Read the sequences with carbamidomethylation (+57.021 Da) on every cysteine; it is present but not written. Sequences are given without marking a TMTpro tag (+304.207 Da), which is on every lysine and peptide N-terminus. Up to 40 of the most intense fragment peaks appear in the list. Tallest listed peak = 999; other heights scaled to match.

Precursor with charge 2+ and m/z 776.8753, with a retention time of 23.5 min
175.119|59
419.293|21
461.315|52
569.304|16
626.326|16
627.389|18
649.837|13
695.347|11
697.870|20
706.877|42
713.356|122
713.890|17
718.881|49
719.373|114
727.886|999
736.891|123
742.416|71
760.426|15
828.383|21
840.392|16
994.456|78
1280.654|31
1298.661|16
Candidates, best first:
* RPS[Phospho]DSGPPAER - 99%
Calculated mass: 1551.7367 Da | Explained intensity: 78% | Bonds covered: 6 of 10 | Protein match: Rhotekin (RTKN, Q9BST9) | Protein positions: 104-114 | Species: Homo sapiens
What each peak is:
175.119: y1+
461.315: b1+
569.304: y5+
626.326: y6+
627.389: b3-H3PO4+
695.347: y7-H2O+
713.356: y7+
727.886: p-H3PO4++
742.416: b4-H3PO4+
828.383: y8+
840.392: b4+
994.456: y10-H3PO4+
1280.654: b10-H3PO4+

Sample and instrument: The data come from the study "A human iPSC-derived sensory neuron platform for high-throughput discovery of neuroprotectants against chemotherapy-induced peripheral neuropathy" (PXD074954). Organism(s): Homo sapiens. Sample details: run type: fraction series; extract: Fe-NTA phosphopeptide enrichment; fraction: 7. Proteolysis: trypsin. Instrument: Orbitrap Ascend, HCD.